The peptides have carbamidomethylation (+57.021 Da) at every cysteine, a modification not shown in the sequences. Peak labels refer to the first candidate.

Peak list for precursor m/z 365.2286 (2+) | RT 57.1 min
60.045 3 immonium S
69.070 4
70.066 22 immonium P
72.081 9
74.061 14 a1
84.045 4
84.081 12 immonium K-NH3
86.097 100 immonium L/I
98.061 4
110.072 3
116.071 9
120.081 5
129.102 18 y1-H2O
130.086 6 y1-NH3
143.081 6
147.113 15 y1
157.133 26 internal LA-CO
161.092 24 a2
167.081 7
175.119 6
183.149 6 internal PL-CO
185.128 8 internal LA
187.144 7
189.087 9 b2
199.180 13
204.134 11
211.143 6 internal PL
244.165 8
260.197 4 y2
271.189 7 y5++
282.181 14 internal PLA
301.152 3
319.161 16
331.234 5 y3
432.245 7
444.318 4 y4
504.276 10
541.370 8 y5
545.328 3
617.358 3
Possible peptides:
1. TSPLALK (confident, 99%)
Modified residues: none; Chemical formula: C33H60N8O10; Calculated monoisotopic mass: 728.4432 Da; Intensity explained: 69%; Measured neutral mass: 728.443 Da; Residues the ladder does not order: T1-S2

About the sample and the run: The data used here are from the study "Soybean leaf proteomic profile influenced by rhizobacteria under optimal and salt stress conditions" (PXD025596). Species sampled: Glycine max. Leaf protein extracted with a plant total protein kit after methanol/acetone washes, tryptic digestion, shotgun LC-MS/MS on Orbitrap, Mascot search against soybean RefSeq. Recorded for this sample: material: leaf; setting: growth chamber, vermiculite; time: 28 days after planting. The proteins were cleaved with trypsin. Acquisition instrument: Q Exactive HF.